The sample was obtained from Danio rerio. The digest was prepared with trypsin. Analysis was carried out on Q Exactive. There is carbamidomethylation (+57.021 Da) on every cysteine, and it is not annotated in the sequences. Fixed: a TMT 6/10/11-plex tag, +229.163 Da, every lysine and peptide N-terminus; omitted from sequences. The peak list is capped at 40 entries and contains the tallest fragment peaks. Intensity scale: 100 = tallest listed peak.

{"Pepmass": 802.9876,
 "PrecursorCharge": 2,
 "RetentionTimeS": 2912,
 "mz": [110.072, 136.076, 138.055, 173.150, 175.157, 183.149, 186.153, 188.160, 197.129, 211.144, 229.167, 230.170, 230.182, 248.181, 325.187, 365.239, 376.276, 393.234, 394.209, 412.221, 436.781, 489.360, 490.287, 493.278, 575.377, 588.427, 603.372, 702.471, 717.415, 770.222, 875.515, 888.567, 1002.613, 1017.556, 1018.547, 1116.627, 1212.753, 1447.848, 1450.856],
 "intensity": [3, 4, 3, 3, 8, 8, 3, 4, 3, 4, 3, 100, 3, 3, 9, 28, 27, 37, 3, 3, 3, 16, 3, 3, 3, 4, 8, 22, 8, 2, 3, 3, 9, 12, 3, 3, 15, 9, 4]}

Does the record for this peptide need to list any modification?
No, nothing to report.

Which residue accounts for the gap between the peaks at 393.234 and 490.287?
A residue mass of 97.053, that of proline (P), matches the observed gap of 97.053.

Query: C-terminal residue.
That is lysine (K).

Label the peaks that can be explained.
136.076 (immonium Y); 183.149 (int PI-CO); 211.144 (int PI); 230.170 (cleaved tag); 325.187 (int PIN); 365.239 (a1); 376.276 (y1); 393.234 (b1); 412.221 (int PINS); 489.360 (y2); 490.287 (b2); 575.377 (a3); 588.427 (y3); 603.372 (b3); 702.471 (y4); 717.415 (b4); 888.567 (y6); 1002.613 (y7); 1017.556 (b7); 1116.627 (b8); 1212.753 (y9)

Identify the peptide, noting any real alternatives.
  YPINSVNVLK, 99%